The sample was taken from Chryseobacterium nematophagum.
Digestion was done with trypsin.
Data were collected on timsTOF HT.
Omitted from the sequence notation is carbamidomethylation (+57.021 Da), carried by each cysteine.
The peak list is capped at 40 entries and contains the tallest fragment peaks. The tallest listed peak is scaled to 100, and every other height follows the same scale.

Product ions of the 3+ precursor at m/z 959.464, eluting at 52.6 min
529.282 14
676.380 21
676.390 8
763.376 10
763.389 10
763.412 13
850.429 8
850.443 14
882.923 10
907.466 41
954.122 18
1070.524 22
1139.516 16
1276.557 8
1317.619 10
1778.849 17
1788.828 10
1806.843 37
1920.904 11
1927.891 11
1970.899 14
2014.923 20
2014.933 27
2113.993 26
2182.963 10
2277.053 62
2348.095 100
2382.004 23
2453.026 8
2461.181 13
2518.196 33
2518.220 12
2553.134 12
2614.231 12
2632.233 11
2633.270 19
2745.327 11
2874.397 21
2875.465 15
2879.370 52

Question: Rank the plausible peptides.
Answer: {"MLNGLAYVSYHTNDNLYGSSPYGALR": "99%"}

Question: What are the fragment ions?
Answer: y6+ (676.380) | y7+ (763.412) | y8+ (850.443) | y9+ (907.466) | y10+ (1070.524) | y16++ (882.923) | y17+ (1927.891) | y18+ (2014.923) | y20+ (2277.053) | y21+ (2348.095) | y22+ (2461.181) | y23+ (2518.196) | y24+ (2632.233) | y25+ (2745.327) | b5+ (529.282) | b7+ (763.376) | b16+ (1806.843) | b19+ (2113.993) | y24-H2O+ (2614.231) | b16-H2O+ (1788.828) | b20-H2O+ (2182.963) | a16+ (1778.849)